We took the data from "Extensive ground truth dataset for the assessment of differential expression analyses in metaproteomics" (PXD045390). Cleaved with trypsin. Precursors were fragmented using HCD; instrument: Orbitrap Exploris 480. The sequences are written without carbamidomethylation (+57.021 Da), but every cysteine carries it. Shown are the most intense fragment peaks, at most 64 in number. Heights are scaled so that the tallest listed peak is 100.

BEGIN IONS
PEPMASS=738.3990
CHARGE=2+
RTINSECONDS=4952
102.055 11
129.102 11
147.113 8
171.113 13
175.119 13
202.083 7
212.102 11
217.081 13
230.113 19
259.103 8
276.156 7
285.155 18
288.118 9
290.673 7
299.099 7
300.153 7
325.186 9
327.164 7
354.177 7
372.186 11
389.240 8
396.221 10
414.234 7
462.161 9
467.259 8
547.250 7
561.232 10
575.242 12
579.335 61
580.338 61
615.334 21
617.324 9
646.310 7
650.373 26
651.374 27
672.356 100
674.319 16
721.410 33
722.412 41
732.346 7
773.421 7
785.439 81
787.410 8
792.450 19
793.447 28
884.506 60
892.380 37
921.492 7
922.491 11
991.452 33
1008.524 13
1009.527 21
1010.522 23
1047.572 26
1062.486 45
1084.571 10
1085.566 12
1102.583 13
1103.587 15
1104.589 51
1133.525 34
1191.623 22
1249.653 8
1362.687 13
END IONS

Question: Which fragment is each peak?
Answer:
147.11: y1
276.16: y2
389.24: y3
615.33: y5
672.36: y6
785.44: y7
884.51: y8
1047.57: y9
1104.59: y10
1191.62: y11
1362.69: y13
171.11: b2
285.16: b3
372.19: b4
129.10: y1-H2O
354.18: b4-H2O
575.24: b6-NH3
674.32: b7-NH3
259.10: internal GNS
102.06: Imm-E

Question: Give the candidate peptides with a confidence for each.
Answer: LGNSGYVLGPELEK (prob. 0.90)
Probably co-isolated: GATLAAVCDIAEER/2 at m/z 738.36, with y1 175.12, b3 230.11, b5 414.23, y5 617.32, y6 732.35, y7 892.38, y8 991.45, y9 1062.49, y10 1133.53